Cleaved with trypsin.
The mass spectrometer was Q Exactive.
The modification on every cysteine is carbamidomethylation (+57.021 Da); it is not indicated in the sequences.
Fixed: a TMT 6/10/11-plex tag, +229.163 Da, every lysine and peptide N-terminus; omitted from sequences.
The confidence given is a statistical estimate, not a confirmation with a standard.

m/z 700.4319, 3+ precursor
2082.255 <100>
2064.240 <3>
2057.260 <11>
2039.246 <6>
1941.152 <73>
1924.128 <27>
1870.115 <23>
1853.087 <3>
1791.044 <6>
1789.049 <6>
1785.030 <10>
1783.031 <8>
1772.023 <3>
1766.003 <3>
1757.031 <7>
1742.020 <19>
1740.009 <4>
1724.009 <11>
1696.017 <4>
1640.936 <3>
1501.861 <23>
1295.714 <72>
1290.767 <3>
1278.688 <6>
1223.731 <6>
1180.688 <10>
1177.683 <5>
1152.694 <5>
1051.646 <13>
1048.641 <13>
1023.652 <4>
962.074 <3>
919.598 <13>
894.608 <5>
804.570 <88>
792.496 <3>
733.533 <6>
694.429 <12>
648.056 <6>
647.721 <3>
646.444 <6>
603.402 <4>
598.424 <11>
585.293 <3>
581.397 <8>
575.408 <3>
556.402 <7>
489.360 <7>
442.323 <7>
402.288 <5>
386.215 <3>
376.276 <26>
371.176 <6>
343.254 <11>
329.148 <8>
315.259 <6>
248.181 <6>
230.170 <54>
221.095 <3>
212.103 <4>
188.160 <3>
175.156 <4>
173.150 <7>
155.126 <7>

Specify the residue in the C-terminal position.
It is lysine (K).

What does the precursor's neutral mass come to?
Evaluating 3 × (m/z − 1.00728) gives 2098.274 Da.

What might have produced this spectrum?
LVAHRLM[Oxidation]NWKK (98%)

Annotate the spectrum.
230.170 whole tag | 315.259 a1 | 343.254 b1 | 376.276 y1 | 442.323 b2 | 694.429 p-H2O+++ | 733.533 y2 | 919.598 b6 | 1048.641 b7-H2O | 1180.688 b8 | 1640.936 y9-NH3 | 1696.017 a10 | 1724.009 b10 | 1740.009 y10-NH3 | 1757.031 y10

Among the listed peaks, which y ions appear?
y1, y2 and y10.